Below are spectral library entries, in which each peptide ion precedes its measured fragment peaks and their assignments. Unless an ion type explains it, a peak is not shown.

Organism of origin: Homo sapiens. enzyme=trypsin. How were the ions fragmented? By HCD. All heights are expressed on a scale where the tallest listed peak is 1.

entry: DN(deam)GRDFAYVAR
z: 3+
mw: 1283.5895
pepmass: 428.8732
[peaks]
	120.0821,0.22 "F immonium"
	136.0770,0.68 "Y immonium"
	158.0939,0.08 "y1-NH3"
	175.1205,0.33 "y1"
	203.0682,0.07 "a2"
	229.1315,0.14 "y2-NH3"
	231.0625,0.05 "b2"
	246.1584,0.45 "y2"
	254.6501,0.05 "y4++"
	328.2013,0.05 "y3-NH3"
	329.1594,0.07 "int. N(deam)GR"
	345.2274,0.77 "y3"
	444.1857,0.06 "b4"
	508.2925,1.00 "y4"
	519.2719,0.06 "y9-NH3++"
	527.7797,0.42 "y9++"
	541.2059,0.06 "b5-H2O"
	559.2152,0.24 "b5"
	579.3293,0.20 "y5"
	678.2906,0.12 "a6"
	688.2706,0.06 "b6-H2O"
	706.2859,0.33 "b6"
	749.3275,0.19 "a7"
	759.3123,0.07 "b7-H2O"
	777.3224,0.38 "b7"
	940.3912,0.08 "b8"
END
Assignment confidence: 99%

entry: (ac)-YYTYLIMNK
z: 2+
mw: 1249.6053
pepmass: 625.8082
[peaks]
	129.1024,0.30 "y1-H2O"
	130.0865,0.10 "y1-NH3"
	136.0757,0.47 "Y immonium"
	147.1130,0.15 "y1"
	178.0861,1.00 "a1"
	237.1245,0.07 "int. YT-CO"
	244.1302,0.07 "y2-NH3"
	261.1578,0.26 "y2"
	265.1183,0.13 "int. YT"
	341.1491,0.52 "a2"
	369.1438,0.13 "b2"
	378.2037,0.21 "int. TYL"
	392.1960,0.27 "y3"
	452.1872,0.10 "b3-H2O"
	470.1958,0.10 "b3"
	491.2895,0.05 "int. TYLI"
	505.2804,0.13 "y4"
	615.2534,0.09 "b4-H2O"
	618.3655,0.16 "y5"
	781.4321,0.19 "y6"
	882.4768,0.34 "y7"
END
Assignment confidence: 99%

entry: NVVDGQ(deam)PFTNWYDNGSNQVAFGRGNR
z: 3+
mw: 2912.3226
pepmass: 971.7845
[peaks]
	175.1193,0.04 "y1"
	186.1241,0.90 "a2"
	214.1189,0.51 "b2"
	215.1032,0.04 "int. VD"
	272.1245,0.04 "int. VDG"
	313.1874,0.16 "b3"
	346.1803,0.04 "y3"
	401.1670,0.04 "int. VDGQ(deam)"
	688.8427,0.19 "y13++"
	746.3587,0.04 "y14++"
	760.3865,0.03 "y7-NH3"
	827.8884,0.08 "y15++"
	828.3889,0.09 "y15++ isotope"
	920.9288,0.07 "y16++"
	977.9512,0.07 "y17++"
	1028.4735,0.10 "y18++"
	1102.0079,0.06 "y19++"
	1141.5330,0.04 "y20-H2O++"
	1142.0248,0.14 "y20-NH3++"
	1150.5344,1.00 "y20++"
	1215.0576,0.05 "y21++"
	1235.0570,0.09 "y22-NH3++"
	1243.5668,0.45 "y22++"
	1292.0743,0.05 "y23-H2O++"
	1292.5701,0.08 "y23-NH3++"
	1301.0817,0.44 "y23++"
	1341.6086,0.03 "y24-H2O++"
	1342.1072,0.08 "y24-NH3++"
	1350.6146,0.39 "y24++"
	1359.6602,0.04 "y13-NH3"
	1360.6648,0.04 "y13-NH3 isotope"
	1376.6814,0.13 "y13"
END
Assignment confidence: 99%